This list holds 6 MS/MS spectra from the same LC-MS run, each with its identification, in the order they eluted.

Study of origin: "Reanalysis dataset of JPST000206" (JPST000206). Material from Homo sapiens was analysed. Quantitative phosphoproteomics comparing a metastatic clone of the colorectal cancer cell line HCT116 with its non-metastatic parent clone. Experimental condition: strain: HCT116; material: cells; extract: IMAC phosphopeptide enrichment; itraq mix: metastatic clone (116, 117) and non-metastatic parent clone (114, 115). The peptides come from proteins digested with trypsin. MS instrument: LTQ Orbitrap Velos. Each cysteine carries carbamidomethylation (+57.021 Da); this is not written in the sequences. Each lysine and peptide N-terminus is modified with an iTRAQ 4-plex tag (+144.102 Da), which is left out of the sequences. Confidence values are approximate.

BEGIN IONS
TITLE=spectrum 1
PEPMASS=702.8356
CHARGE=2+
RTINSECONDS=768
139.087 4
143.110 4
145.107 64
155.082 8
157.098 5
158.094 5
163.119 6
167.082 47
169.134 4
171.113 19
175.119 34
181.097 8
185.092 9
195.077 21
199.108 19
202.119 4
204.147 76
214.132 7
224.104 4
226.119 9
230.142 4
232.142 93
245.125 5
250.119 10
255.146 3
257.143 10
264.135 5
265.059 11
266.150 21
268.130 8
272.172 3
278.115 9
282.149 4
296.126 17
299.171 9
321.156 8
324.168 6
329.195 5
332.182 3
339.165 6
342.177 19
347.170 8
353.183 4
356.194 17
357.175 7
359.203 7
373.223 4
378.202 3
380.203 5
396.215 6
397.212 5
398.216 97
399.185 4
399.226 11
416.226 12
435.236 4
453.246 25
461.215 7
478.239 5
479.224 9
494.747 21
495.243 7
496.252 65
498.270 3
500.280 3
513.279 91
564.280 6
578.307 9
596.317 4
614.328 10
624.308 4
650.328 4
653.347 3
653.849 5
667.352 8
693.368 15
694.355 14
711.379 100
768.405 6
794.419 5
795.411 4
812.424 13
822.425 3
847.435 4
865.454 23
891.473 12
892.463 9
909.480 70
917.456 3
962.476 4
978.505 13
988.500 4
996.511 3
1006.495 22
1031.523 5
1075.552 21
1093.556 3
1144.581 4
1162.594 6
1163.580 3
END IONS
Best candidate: SPS[Phospho]PTPTPGPSR (confident)
Bond coverage: 10 of 11 | Source protein: Histone H3-like centromeric protein A (CENPA, P49450) | Protein positions: 17-28 | Neutral mass: 1403.657 Da | Order taken from the database: P10-S11
Interpreted peaks: intact tag = 145.107 | internal-PG = 155.082 | internal-PS-28 = 157.098 | y1-17 = 158.094 | internal-PS-18 = 167.082 | internal-PT-28 = 171.113 | y1 = 175.119 | internal-PT-18 = 181.097 | internal-PS = 185.092 | internal-PT = 199.108 | a1 = 204.147 | b1 = 232.142 | y2-17 = 245.125 | internal-PS[Phospho] = 265.059 | b2 = 329.195 | internal-PGPS = 339.165 | y3-17 = 342.177 | internal-PTPG = 353.183 | y7^2 = 356.194 | y3 = 359.203 | internal-PTPT = 397.212 | b3-98 = 398.216 | b3-98 iso1 = 399.226 | y4 = 416.226 | y5-17 = 496.252 | y5 = 513.279 | b5-98 = 596.317 | y6 = 614.328 | parent-98^2 = 653.849 | b6-98 = 693.368 | y7-17 = 694.355 | y7 = 711.379 | b7-98 = 794.419 | b7-98 iso1 = 795.411 | y8 = 812.424 | b8-98 = 891.473 | b8-98 iso1 = 892.463 | y9 = 909.480 | y10-98 = 978.505 | y11-98 = 1075.552

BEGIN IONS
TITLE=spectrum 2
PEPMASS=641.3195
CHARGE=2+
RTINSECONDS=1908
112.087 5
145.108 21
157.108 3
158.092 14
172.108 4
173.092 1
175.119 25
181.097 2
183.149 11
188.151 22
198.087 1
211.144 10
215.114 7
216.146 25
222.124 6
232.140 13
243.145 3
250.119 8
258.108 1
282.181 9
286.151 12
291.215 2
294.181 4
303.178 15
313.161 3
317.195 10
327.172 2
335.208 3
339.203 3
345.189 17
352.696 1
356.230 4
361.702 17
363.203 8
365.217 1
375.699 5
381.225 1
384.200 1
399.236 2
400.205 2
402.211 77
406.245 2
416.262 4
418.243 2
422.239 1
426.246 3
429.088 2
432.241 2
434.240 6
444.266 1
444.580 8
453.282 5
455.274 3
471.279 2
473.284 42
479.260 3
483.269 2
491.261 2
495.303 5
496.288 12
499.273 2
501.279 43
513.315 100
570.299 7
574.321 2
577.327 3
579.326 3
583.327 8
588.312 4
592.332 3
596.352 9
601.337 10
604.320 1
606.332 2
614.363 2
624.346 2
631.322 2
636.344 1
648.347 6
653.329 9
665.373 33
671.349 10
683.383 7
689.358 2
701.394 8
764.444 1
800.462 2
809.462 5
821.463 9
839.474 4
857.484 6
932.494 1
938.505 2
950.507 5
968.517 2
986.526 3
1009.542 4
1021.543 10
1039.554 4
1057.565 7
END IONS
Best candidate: AEGVST[Phospho]PLAGR (probable)
Bond coverage: 10 of 10 | Source protein: Protein PML (PML, P29590) | Protein positions: 862-872 | Neutral mass: 1280.624 Da | Order taken from the database: none
Interpreted peaks: imm(R-17) = 112.087 | intact tag = 145.108 | y1-18 = 157.108 | y1-17 = 158.092 | y1 = 175.119 | internal-PL-28 = 183.149 | a1 = 188.151 | internal-PL = 211.144 | y2-17 = 215.114 | b1 = 216.146 | y2 = 232.140 | internal-PLA = 282.181 | y3-17 = 286.151 | y3 = 303.178 | a2 = 317.195 | internal-PLAG = 339.203 | b2 = 345.189 | b3-18 = 384.200 | y4-17 = 399.236 | b3 = 402.211 | y4 = 416.262 | a4 = 473.284 | b4-18 = 483.269 | y5-17 = 496.288 | b4 = 501.279 | y5 = 513.315 | b5-18 = 570.299 | b5 = 588.312 | parent-98^2 = 592.332 | y6-98 = 596.352 | b6-98 = 671.349 | y7-98 = 683.383 | y9-98 = 839.474 | y10-98 = 968.517 | b10-98 = 1009.542

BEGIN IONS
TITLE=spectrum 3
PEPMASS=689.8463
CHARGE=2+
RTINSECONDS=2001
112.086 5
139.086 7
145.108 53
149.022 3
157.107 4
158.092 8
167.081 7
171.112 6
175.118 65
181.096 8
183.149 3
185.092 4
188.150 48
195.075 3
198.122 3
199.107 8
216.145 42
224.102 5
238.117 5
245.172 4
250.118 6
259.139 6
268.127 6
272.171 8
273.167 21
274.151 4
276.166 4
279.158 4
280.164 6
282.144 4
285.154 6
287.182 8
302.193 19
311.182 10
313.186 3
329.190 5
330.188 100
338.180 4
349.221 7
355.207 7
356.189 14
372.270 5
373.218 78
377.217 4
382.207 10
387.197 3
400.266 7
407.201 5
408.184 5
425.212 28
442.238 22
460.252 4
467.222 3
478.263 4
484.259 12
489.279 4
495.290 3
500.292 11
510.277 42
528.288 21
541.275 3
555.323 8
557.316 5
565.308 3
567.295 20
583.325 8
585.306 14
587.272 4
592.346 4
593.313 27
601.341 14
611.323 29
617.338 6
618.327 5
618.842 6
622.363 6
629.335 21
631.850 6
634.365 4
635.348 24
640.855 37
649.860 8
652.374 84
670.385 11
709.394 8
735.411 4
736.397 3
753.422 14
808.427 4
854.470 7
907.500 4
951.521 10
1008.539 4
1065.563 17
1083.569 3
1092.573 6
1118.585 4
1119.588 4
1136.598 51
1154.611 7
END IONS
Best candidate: AGGPTTPLS[Phospho]PTR (confident)
Bond coverage: 8 of 11 | Source protein: Lamin-B1 (LMNB1, P20700) | Protein positions: 15-26 | Neutral mass: 1377.678 Da | Order taken from the database: P4-T5, P7-S9
Interpreted peaks: imm(R-17) = 112.086 | intact tag = 145.108 | y1-18 = 157.107 | y1-17 = 158.092 | internal-PT-28 = 171.112 | y1 = 175.118 | internal-PT-18 = 181.096 | a1 = 188.150 | internal-PT = 199.107 | b1 = 216.145 | a2 = 245.172 | y2-17 = 259.139 | b2 = 273.167 | y2 = 276.166 | a3 = 302.193 | b3 = 330.188 | y3-18 = 355.207 | y3-17 = 356.189 | y3 = 373.218 | y7-98^2 = 377.217 | y4-98 = 442.238 | a5 = 500.292 | b5-18 = 510.277 | b5 = 528.288 | y5-98 = 555.323 | a6 = 601.341 | b6-18 = 611.323 | b6 = 629.335 | parent-98^2 = 640.855 | y6-98 = 652.374 | y7-98 = 753.422 | y8-98 = 854.470 | y9-98 = 951.521 | y10-98 = 1008.539 | y11-98 = 1065.563

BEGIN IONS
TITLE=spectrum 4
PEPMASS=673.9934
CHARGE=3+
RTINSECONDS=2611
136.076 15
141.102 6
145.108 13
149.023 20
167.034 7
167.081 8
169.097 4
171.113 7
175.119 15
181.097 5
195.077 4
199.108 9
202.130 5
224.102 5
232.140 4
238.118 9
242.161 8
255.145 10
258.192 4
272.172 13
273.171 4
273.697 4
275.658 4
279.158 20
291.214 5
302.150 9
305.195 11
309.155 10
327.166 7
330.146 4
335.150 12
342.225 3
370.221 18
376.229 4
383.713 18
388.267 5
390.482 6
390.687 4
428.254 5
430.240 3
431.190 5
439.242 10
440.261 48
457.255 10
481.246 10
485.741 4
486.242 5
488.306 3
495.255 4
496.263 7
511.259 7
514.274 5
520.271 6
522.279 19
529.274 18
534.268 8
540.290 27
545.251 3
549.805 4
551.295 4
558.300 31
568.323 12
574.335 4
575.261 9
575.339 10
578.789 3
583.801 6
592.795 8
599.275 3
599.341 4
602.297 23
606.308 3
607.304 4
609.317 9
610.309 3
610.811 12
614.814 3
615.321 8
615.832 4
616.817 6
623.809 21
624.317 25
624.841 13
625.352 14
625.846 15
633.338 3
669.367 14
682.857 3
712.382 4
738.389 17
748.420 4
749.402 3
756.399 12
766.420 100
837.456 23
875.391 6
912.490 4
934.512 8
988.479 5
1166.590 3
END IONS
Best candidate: GPASTPTYS[Phospho]PAPTQPAPR (confident)
Bond coverage: 13 of 17 | Source protein: Coiled-coil and C2 domain-containing protein 1A (CC2D1A, Q6P1N0) | Protein positions: 200-217 | Neutral mass: 2018.958 Da | Order taken from the database: P2-A3, P6-T7, Y8-S9, P15-A16
Interpreted peaks: imm(Y) = 136.076 | internal-PA-28 = 141.102 | intact tag = 145.108 | internal-PA = 169.097 | internal-TP-28 = 171.113 | y1 = 175.119 | internal-TP-18 = 181.097 | internal-TP = 199.108 | b1 = 202.130 | y2-17 = 255.145 | y2 = 272.172 | y2 iso1 = 273.171 | internal-PTQ-18 = 309.155 | internal-PTQ = 327.166 | a3 = 342.225 | b3 = 370.221 | y7^2 = 383.713 | b4-18 = 439.242 | y4 = 440.261 | b4 = 457.255 | internal-PAPTQ = 495.255 | b5-18 = 540.290 | y5-17 = 551.295 | b5 = 558.300 | y5 = 568.323 | y11-98^2 = 583.801 | y6 = 669.367 | y13-98^2 = 682.857 | b7-18 = 738.389 | b7 = 756.399 | y7 = 766.420 | y8 = 837.456 | y9 = 934.512 | b9-98 = 988.479 | y11-98 = 1166.590

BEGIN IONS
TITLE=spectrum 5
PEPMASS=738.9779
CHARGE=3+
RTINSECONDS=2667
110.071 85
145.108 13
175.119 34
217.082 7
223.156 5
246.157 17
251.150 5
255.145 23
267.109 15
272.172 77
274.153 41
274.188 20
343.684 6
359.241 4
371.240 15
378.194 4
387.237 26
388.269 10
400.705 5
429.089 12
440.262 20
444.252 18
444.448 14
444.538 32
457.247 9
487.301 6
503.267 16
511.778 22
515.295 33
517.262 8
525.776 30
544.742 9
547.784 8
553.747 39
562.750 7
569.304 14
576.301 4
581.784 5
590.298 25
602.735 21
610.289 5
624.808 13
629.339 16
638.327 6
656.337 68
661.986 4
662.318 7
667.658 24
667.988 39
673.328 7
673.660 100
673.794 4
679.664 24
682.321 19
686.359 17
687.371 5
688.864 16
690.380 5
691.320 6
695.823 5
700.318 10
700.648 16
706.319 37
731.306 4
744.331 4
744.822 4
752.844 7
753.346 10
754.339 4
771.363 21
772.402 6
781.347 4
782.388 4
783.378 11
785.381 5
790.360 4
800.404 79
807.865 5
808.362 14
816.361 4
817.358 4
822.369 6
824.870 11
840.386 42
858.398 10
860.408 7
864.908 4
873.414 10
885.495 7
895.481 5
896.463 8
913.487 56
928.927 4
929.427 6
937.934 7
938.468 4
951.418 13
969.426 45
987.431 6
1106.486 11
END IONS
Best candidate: EIQNGNLHES[Phospho]DSES[Phospho]VPR (confident)
Bond coverage: 14 of 16 | Source protein: Kinectin (KTN1, Q86UP2) | Protein positions: 66-82 | Neutral mass: 2213.912 Da | Order taken from the database: S12-S14
Interpreted peaks: imm(H) = 110.071 | intact tag = 145.108 | y1 = 175.119 | internal-SE = 217.082 | internal-LH-28 = 223.156 | a1 = 246.157 | internal-LH = 251.150 | y2-17 = 255.145 | internal-HE = 267.109 | y2 = 272.172 | b1 = 274.153 | a2 = 359.241 | y3 = 371.240 | b2 = 387.237 | y4-98 = 440.262 | a3 = 487.301 | b3 = 515.295 | b8-17^2 = 517.262 | b8^2 = 525.776 | y5-98 = 569.304 | b9-17^2 = 581.784 | b9^2 = 590.298 | y10-98^2 = 602.735 | b10-98^2 = 624.808 | b4 = 629.339 | y6-98 = 656.337 | b10^2 = 673.794 | b11-98^2 = 682.321 | b5 = 686.359 | b5 iso1 = 687.371 | parent-98^3 = 706.319 | b11^2 = 731.306 | y7-98 = 771.363 | a6 = 772.402 | b6-18 = 782.388 | b6-17 = 783.378 | b13-98^2 = 790.360 | b6 = 800.404 | a7 = 885.495 | b7-18 = 895.481 | b7-17 = 896.463 | b7 = 913.487

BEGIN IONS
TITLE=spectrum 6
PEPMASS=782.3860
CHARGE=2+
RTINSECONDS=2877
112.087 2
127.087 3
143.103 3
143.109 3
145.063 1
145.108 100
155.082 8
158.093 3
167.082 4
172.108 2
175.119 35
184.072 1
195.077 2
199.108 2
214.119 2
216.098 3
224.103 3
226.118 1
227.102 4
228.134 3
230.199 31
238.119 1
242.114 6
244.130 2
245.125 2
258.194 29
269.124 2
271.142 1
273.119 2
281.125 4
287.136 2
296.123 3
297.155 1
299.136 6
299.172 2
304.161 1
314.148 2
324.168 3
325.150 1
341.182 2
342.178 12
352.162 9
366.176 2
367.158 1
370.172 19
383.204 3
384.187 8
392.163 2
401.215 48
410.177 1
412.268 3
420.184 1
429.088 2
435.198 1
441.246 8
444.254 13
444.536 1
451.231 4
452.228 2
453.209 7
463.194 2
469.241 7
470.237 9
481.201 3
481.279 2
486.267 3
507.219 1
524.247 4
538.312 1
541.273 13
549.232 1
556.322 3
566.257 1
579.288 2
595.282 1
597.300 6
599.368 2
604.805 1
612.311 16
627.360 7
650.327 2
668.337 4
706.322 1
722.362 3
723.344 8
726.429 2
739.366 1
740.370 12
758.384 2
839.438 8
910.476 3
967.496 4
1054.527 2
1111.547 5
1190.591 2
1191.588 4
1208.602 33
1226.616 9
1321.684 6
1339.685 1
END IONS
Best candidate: LPGSGAVQAAS[Phospho]PER (confident)
Bond coverage: 8 of 13 | Source protein: Threonylcarbamoyl-AMP synthase (YRDC, Q86U90) | Protein positions: 50-63 | Neutral mass: 1562.757 Da | Order taken from the database: P2-G3, S4-G5, Q8-S11
Interpreted peaks: imm(R-17) = 112.087 | internal-PG-28 = 127.087 | internal-GS = 145.063 | intact tag = 145.108 | internal-PG = 155.082 | y1-17 = 158.093 | y1 = 175.119 | internal-PE-28 = 199.108 | internal-SGA = 216.098 | internal-PGS-18 = 224.103 | internal-PE = 227.102 | internal-VQ = 228.134 | a1 = 230.199 | internal-PGS = 242.114 | b1 = 258.194 | internal-QAA = 271.142 | internal-GSGA = 273.119 | y2-17 = 287.136 | internal-PGSG = 299.136 | internal-AVQ = 299.172 | y2 = 304.161 | internal-PGSGA = 370.172 | y3-18 = 383.204 | y3-17 = 384.187 | y3 = 401.215 | b3 = 412.268 | internal-PGSGAV = 469.241 | y4-98 = 470.237 | b5-18 = 538.312 | y5-98 = 541.273 | b5 = 556.322 | a6 = 599.368 | y13-98^2 = 604.805 | y6-98 = 612.311 | b6 = 627.360 | b7 = 726.429 | y7-98 = 740.370 | y8-98 = 839.438 | y9-98 = 910.476 | y10-98 = 967.496 | y11-98 = 1054.527 | y12-98 = 1111.547 | y13-98 = 1208.602